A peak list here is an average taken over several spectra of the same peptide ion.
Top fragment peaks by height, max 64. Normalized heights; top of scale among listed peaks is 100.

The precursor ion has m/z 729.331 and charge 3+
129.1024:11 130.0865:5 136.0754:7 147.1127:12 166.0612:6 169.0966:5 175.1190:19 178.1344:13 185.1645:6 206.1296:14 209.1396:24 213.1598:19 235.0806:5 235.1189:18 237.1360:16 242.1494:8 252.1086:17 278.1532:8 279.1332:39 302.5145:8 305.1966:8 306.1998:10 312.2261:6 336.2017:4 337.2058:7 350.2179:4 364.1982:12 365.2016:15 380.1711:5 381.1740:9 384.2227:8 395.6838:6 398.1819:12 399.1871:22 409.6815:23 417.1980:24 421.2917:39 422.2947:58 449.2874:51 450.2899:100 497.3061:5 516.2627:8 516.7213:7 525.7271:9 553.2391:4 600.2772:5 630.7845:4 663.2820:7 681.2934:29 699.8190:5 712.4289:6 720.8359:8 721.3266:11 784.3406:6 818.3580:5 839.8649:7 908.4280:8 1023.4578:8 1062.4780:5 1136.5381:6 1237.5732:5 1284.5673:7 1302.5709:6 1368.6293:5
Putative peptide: HNTEAQHMTIDTNGQMVMK, probability 99%
Backbone bonds with an ion: 11 of 18 | Order taken from the database: H1-N2, T3-A5, T12-Q15, M16-V17
Ion assignments:
- y1-H2O, 129.1024
- y1-NH3, 130.0865
- y1, 147.1127
- b2-NH3, 235.0806
- b2, 252.1086
- y2, 278.1532
- y7-NH3++, 395.6838
- b7++, 409.6815
- b9-H2O++, 516.7213
- b9++, 525.7271
- b5, 553.2391
- b6-H2O, 663.2820
- b6, 681.2934
- b7, 818.3580
- b15++, 839.8649
- y8, 908.4280
- y9, 1023.4578
- y10, 1136.5381
- y11, 1237.5732
- y12, 1368.6293

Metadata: The specimen is from Escherichia coli. Peptide fragmentation: HCD.